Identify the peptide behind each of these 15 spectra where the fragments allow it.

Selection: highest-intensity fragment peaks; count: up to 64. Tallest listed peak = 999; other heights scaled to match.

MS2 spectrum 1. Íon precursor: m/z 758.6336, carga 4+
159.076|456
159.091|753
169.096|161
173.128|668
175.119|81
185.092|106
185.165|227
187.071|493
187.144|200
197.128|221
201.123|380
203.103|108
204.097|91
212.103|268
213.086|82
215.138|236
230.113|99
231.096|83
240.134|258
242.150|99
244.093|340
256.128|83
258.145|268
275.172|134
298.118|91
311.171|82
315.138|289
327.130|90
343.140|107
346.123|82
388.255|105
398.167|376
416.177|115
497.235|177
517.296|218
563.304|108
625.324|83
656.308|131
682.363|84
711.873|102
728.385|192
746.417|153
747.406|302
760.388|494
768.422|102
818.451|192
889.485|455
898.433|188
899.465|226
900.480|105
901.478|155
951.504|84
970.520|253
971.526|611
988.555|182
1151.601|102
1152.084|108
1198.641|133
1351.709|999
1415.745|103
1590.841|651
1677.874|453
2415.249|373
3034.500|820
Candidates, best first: {"ADQTVLTEDEKKELENLAAM(cam)DLELQK": 0.10, "ADQTVLTEDEKK(cam)ELENLAAMDLELQK": 0.10, "ADQTVLTEDEKKELE(cam)NLAAMDLELQK": 0.05, "ADQTVLTEDEKKE(cam)LENLAAMDLELQK": 0.05, "none of these": 0.70}
Annotation, assuming the first:
275.172  y2
388.255  y3
517.296  y4
901.478  y15++
1152.084  y19++
187.071  b2
416.177  b4
258.145  y2-NH3
728.385  y6-NH3
398.167  b4-H2O
497.235  b5-H2O
159.076  a2

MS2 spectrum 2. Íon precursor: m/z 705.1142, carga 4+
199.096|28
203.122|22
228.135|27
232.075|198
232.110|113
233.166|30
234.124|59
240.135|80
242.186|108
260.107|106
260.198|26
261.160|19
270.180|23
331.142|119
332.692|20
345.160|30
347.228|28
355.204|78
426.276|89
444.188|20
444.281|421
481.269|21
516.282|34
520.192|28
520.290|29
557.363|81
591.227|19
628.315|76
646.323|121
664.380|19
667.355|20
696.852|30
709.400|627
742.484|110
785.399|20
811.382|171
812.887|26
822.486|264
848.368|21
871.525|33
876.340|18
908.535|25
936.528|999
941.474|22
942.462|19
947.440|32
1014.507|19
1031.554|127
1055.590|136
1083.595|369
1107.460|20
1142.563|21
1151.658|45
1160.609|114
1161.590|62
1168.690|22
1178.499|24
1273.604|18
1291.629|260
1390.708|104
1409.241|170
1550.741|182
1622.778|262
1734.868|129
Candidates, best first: {"(cam)-LVRPADINFLAC(cam)VMEC(cam)EGKLPSLK": 0.70, "none of these": 0.30}
Annotation:
260.198  y2
347.228  y3
444.281  y4
557.363  y5
742.484  y7
871.525  y8
1031.554  y9
516.282  y9++
1160.609  y10
1291.629  y11
646.323  y11++
1390.708  y12
1550.741  y13
811.382  y14++
1734.868  y15
941.474  y16++
270.180  b2
426.276  b3
709.400  b6
355.204  b6++
822.486  b7
936.528  b8
1083.595  b9
242.186  a2
908.535  a8
228.135  internal IN
232.075  internal AC(cam)
232.110  internal C(cam)V-CO
233.166  internal FL-CO
260.107  internal C(cam)V
261.160  internal FL
331.142  internal AC(cam)V
345.160  internal LAC(cam)
520.192  internal C(cam)VME

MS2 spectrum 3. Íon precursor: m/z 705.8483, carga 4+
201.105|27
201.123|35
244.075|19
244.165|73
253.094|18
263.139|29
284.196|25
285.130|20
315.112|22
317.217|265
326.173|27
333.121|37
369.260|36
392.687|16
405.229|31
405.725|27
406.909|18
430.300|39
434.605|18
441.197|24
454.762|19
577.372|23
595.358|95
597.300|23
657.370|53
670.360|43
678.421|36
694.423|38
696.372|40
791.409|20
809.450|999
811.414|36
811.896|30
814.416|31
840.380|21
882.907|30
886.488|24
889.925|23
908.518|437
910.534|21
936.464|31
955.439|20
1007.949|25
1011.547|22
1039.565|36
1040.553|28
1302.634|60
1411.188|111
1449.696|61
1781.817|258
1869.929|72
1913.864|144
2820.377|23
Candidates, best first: {"LVRPEVDVMC(cam)TAFHDNEETFLK(ac)K": 0.90}
Elemental formula: C124H194N32O39S2
Calculated mass: 2819.3622 Da
Explained intensity: 71%
Order not fixed by the main ion series: L1-R3, P4-E5, C10-A12, H14-E18, K22-K23
Annotation:
317.217  y2
430.300  y3
577.372  y4
678.421  y5
1302.634  y10
1449.696  y11
1781.817  y14
369.260  b3
595.358  b5
694.423  b6
809.450  b7
405.229  b7++
908.518  b8
454.762  b8++
1039.565  b9
882.907  y14-NH3++
2820.377  prec
253.094  internal HD
284.196  internal LK(ac)
315.112  internal C(cam)TA-H2O
326.173  internal PEV
333.121  internal C(cam)TA
441.197  internal PEVD

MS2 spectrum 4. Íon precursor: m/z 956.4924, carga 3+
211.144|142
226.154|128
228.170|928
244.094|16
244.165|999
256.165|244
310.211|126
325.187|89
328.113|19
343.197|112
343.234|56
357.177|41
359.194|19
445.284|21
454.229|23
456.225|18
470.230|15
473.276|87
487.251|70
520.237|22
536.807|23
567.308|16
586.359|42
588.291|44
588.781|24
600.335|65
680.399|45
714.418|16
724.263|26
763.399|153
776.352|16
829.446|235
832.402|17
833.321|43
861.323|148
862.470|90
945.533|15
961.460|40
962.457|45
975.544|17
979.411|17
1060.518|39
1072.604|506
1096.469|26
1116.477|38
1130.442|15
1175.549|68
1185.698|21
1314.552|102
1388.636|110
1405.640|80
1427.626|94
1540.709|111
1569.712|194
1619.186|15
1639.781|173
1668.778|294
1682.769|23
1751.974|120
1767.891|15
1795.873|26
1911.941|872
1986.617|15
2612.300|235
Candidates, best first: {"(cam)-VVSMDENFHPLNELIPLVYIQDPK": 0.70, "none of these": 0.30}
Annotation:
244.165  y2
359.194  y3
487.251  y4
600.335  y5
763.399  y6
862.470  y7
975.544  y8
1072.604  y9
536.807  y9++
1185.698  y10
714.418  y12++
1751.974  y15
2612.300  y22
256.165  b2
343.197  b3
979.411  b8
1116.477  b9
1569.712  b13
1682.769  b14
1795.873  b15
226.154  y2-H2O
470.230  y4-NH3
325.187  b3-H2O
456.225  b4-H2O
776.352  b13-H2O++
228.170  a2
211.144  internal PL
244.094  internal EN
310.211  internal PLV
357.177  internal LNE
454.229  internal PLNE
473.276  internal PLVY
520.237  internal YIQD
586.359  internal PLVYI
680.399  internal PLNELI

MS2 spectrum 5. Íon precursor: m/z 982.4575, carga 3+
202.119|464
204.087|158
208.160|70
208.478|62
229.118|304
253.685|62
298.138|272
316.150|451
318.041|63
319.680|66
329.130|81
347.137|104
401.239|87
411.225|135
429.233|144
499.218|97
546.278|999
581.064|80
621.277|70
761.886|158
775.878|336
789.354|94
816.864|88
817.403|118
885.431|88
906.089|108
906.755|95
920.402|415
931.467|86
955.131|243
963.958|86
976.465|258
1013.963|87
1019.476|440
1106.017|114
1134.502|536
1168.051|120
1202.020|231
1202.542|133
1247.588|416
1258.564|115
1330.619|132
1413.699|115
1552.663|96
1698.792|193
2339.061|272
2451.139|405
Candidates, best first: {"IDSLLENDRQQTHM(ox)LDVMQDHFSR selected as M+1": 0.85, "none of these": 0.15}
Elemental formula: C122H194N38O43S2
Calculated mass: 2943.3603 Da
Explained intensity: 65%
Order not fixed by the main ion series: I1-D2, E6-Q11, Q19-D20, H21-R24
Annotation:
546.278  y4
789.354  y6
920.402  y7
1019.476  y8
1134.502  y9
1247.588  y10
816.864  y13++
1202.020  y19++
1258.564  y20++
906.089  y22+++
229.118  b2
316.150  b3
429.233  b4
1413.699  b12
775.878  b13++
1330.619  y11-CH4SO
1013.963  y16-H2O++
2339.061  y19-CH4SO
298.138  b3-H2O
411.225  b4-H2O
401.239  a4
976.465  prec-NH3+++

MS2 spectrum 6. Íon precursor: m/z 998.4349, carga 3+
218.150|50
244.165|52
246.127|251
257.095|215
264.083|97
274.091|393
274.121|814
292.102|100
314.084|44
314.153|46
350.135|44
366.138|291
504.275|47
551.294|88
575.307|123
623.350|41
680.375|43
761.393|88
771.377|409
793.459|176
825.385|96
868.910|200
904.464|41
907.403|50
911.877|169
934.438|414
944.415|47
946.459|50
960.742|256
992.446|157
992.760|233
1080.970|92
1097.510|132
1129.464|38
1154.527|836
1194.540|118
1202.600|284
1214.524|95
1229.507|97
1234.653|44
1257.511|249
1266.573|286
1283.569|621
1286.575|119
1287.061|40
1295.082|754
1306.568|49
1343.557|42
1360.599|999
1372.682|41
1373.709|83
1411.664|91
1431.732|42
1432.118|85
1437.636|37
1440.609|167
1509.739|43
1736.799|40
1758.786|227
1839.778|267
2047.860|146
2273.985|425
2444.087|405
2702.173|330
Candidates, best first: {"LC(cam)MGSGLNLC(cam)EPNNKEGYYGYTGAFR + a sodium ion in place of a proton (+21.982 Da) (site open)": 0.90}
Annotation:
551.294  y5
771.377  y7
934.438  y8
1097.510  y9
1154.527  y10
1283.569  y11
1411.664  y12
1736.799  y15
868.910  y15++
944.415  y16++
2047.860  y17
1080.970  y18++
1194.540  y20++
1266.573  y22++
1295.082  y23++
1360.599  y24++
907.403  y24+++
1440.609  y25++
960.742  y25+++
274.121  b2
946.459  b9
1257.511  b11
1839.778  b16
1214.524  y21-NH3++
1286.575  y23-NH3++
2702.173  y24-H2O
1432.118  y25-NH3++
911.877  b16-NH3++
246.127  a2
1229.507  a11
992.446  prec-H2O+++
992.760  prec-NH3+++
350.135  internal EGY

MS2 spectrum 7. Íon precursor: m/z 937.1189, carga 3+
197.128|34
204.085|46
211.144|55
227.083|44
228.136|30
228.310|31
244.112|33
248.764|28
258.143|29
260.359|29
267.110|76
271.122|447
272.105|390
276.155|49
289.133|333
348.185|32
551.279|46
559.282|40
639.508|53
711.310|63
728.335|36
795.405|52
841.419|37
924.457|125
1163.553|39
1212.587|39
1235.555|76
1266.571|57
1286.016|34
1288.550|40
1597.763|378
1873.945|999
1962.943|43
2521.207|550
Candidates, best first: {"C(cam)KPVNTFVHEPLVDVQNVC(cam)FQEK plus a sodium ion in place of a proton (+21.982 Da), site not determined": 0.40, "none of these": 0.60}
Annotation:
276.155  y2
551.279  y4
711.310  y5
1288.550  y10
1597.763  y13
1962.943  y16
2521.207  y21
289.133  b2
1212.587  b10
258.143  y2-H2O
271.122  b2-H2O
272.105  b2-NH3
197.128  internal PV
211.144  internal PL
267.110  internal HE
559.282  internal PVNTF

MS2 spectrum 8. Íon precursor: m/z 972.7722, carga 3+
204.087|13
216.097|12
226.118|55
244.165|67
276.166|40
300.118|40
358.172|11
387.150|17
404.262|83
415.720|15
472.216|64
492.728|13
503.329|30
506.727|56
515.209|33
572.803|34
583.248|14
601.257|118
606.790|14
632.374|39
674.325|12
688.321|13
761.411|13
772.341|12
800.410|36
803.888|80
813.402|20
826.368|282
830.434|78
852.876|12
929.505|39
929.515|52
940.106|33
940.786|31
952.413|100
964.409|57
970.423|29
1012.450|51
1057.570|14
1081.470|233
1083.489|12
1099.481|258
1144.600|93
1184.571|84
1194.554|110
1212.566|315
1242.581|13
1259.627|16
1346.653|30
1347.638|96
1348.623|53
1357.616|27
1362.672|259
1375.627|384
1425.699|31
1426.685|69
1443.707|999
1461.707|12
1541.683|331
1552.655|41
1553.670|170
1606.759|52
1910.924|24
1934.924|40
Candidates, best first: {"ERADEPQWSLYPSDSQVS(ph)EEVKTR": 0.99}
Elemental formula: C121H187N34O48P
Calculated mass: 2915.2975 Da
Explained intensity: 79%
Order not fixed by the main ion series: E1-D4, P6-Q7, P12-S13, S15-S18, T23-R24
Annotation:
276.166  y2
404.262  y3
503.329  y4
632.374  y5
761.411  y6
1242.581  y10
1357.616  y11
1541.683  y13
852.876  y14++
472.216  b4
601.257  b5
826.368  b7
1012.450  b8
506.727  b8++
1099.481  b9
1212.566  b10
606.790  b10++
1375.627  b11
688.321  b11++
830.434  y7-H3PO4
415.720  y7-H3PO4++
929.505  y8-H3PO4
1057.570  y9-H3PO4
1144.600  y10-H3PO4
572.803  y10-H3PO4++
1259.627  y11-H3PO4
1346.653  y12-H3PO4
1443.707  y13-H3PO4
1606.759  y14-H3PO4
803.888  y14-H3PO4++
583.248  b5-H2O
1081.470  b9-H2O
1194.554  b10-H2O
1184.571  a10
1347.638  a11
940.106  prec-H3PO4+++
216.097  internal SQ
226.118  internal PQ
300.118  internal PSD
387.150  internal PSDS
515.209  internal PSDSQ

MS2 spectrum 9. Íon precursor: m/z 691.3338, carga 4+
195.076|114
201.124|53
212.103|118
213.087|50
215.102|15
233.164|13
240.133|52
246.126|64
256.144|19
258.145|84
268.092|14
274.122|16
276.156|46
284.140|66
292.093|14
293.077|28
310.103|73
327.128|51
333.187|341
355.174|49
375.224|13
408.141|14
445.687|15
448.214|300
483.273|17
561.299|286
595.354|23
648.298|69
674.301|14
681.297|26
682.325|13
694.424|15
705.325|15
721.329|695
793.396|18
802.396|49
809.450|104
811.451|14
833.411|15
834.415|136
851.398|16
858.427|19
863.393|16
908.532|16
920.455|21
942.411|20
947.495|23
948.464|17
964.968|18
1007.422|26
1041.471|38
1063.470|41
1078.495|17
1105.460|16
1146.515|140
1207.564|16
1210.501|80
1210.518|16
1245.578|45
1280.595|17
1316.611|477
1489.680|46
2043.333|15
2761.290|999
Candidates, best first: {"NPDPWAKN(deam)LNEKDYELLC(cam)LDGTR": 0.50, "NPDPWAKNLN(deam)EKDYELLC(cam)LDGTR": 0.45}
Annotation, assuming the first:
333.187  y3
448.214  y4
561.299  y5
721.329  y6
834.415  y7
947.495  y8
212.103  b2
327.128  b3
681.297  b6
1280.595  b11
195.076  b2-NH3
310.103  b3-NH3
213.087  internal PD
240.133  internal EK-H2O
246.126  internal LC(cam)-CO
256.144  internal PW-CO
258.145  internal EK
274.122  internal LC(cam)
284.140  internal PW
355.174  internal PWA
408.141  internal DYE
483.273  internal PWAK

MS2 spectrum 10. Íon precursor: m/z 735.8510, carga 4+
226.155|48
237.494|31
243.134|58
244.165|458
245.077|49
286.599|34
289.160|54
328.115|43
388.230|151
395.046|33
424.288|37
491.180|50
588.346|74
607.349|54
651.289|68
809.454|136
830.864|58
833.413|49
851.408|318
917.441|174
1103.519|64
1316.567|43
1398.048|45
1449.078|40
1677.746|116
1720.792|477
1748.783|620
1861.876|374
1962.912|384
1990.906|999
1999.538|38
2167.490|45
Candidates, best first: no confident match

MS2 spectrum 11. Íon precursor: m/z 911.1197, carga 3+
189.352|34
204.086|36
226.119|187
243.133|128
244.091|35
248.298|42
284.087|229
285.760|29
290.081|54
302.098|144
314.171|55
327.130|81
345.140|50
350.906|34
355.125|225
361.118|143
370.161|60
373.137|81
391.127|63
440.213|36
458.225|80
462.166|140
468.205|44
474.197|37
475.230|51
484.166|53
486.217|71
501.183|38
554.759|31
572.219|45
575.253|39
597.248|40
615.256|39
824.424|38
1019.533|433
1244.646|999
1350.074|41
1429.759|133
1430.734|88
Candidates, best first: {"EGDALELTC(cam)EAIGKPQP(ox)VM(ox)VTWVR": 0.30, "none of these": 0.70}
Annotation:
1019.533  y8
1244.646  y10
1429.759  y12
302.098  b3
373.137  b4
486.217  b5
615.256  b6
284.087  b3-H2O
355.125  b4-H2O
468.205  b5-H2O
597.248  b6-H2O
345.140  a4
458.225  a5
226.119  internal PQ
243.133  internal LE
244.091  internal GDA
290.081  internal C(cam)E
314.171  internal ALE
361.118  internal C(cam)EA
391.127  internal TC(cam)E
462.166  internal TC(cam)EA

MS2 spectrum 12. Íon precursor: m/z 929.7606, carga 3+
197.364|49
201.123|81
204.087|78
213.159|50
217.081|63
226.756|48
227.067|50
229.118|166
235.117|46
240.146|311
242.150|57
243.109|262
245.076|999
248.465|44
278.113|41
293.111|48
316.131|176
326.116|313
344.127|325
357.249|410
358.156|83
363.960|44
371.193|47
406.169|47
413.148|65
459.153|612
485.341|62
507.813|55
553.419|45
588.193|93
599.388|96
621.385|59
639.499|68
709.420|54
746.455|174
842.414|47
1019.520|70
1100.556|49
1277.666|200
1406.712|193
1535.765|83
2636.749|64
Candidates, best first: {"C(pyrocam)SIDEYNQFLQEGGGSC(cam)LFNKPLK": 0.40, "none of these": 0.60}
Annotation:
357.249  y3
485.341  y4
599.388  y5
746.455  y6
1277.666  y12
1406.712  y13
1100.556  y19++
344.127  b3
459.153  b4
588.193  b5
326.116  b3-H2O
316.131  a3
201.123  internal SI
217.081  internal DE-CO
227.067  internal DE-H2O
229.118  internal ID
242.150  internal LQ
243.109  internal NQ
245.076  internal DE
278.113  internal YN
293.111  internal EY
371.193  internal LQE
406.169  internal YNQ

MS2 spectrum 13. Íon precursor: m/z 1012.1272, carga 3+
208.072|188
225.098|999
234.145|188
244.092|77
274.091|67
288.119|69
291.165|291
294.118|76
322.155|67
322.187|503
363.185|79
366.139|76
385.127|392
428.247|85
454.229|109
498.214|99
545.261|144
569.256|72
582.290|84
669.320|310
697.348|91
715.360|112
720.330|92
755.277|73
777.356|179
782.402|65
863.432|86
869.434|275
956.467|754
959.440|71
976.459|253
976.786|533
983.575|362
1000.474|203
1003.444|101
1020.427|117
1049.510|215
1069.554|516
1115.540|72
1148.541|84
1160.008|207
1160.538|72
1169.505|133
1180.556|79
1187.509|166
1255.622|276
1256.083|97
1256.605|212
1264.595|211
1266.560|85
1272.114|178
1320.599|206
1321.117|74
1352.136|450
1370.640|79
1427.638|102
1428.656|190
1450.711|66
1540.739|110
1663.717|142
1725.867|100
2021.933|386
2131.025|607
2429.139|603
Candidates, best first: {"GLKEGETP(ox)GNFMEDEQWLSSISQYSGK selected as M+1": 0.50, "GLKEGETPGNFM(ox)EDEQWLSSISQYSGK selected as M+1": 0.25, "GLKEGETPGN(deam)FM(ox)EDEQWLSSISQYSGK": 0.10, "none of these": 0.15}
Annotation, assuming the first:
291.165  y3
454.229  y4
582.290  y5
669.320  y6
782.402  y7
869.434  y8
956.467  y9
1069.554  y10
1255.622  y11
1160.008  y20++
428.247  b4
715.360  b7
1266.560  y22-NH3++
697.348  b7-H2O
288.119  internal GET

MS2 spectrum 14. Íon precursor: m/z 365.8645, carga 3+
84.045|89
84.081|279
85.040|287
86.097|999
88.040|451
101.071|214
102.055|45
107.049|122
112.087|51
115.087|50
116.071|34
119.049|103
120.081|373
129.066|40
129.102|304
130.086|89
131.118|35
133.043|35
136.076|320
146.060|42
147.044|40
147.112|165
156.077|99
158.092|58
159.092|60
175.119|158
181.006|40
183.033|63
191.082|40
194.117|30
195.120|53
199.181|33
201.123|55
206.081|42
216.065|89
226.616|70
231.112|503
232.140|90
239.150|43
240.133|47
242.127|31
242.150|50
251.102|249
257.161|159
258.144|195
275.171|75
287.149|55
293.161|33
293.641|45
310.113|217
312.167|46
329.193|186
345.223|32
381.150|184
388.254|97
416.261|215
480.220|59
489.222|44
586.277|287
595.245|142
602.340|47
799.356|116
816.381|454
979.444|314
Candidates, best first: {"DH(cam)AVDLIQK": 0.40, "(cam)-DHAVDLIQK": 0.20, "D(cam)HAVDLIQK": 0.10, "none of these": 0.30}
Annotation, assuming the first:
147.112  y1
275.171  y2
388.254  y3
239.150  y6+++
310.113  b2
381.150  b3
191.082  b3++
480.220  b4
595.245  b5
129.102  y1-H2O
130.086  y1-NH3
257.161  y2-H2O
258.144  y2-NH3
88.040  a1
84.045  imm(Q-NH3)
84.081  imm(K-NH3)
86.097  imm(L/I)
101.071  imm(Q)

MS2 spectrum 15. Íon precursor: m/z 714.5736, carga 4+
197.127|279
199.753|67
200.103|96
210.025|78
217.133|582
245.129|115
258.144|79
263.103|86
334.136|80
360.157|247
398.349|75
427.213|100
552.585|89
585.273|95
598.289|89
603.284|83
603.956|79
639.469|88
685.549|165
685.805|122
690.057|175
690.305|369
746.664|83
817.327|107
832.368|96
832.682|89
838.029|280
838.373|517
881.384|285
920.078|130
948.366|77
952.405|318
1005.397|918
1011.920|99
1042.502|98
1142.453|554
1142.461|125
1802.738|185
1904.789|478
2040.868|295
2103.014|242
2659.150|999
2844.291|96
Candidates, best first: {"VPFDAATLHTSTAMAAQHGMD(-h2o)DDGTGQK": 0.10, "VPFDAATLHTSTAMAAQHGMDD(-h2o)DGTGQK": 0.10, "VPFDAATLHTSTAMAAQHGMDDD(-h2o)GTGQK": 0.10, "none of these": 0.70}
Annotation, assuming the first:
817.327  y8
948.366  y9
1005.397  y10
1142.453  y11
1802.738  y18
952.405  y19++
2040.868  y20
838.029  y25+++
2659.150  y26
197.127  b2
258.144  y2-NH3
1011.920  y20-H2O++
200.103  internal AQ
217.133  internal PF-CO
245.129  internal PF
263.103  internal FD
360.157  internal PFD

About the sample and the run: Organism of origin: Homo sapiens. The protease used was trypsin. MS instrument: Q Exactive. These are deconvoluted peaks, so an ion of higher charge, the precursor included, can appear at its 1+ m/z.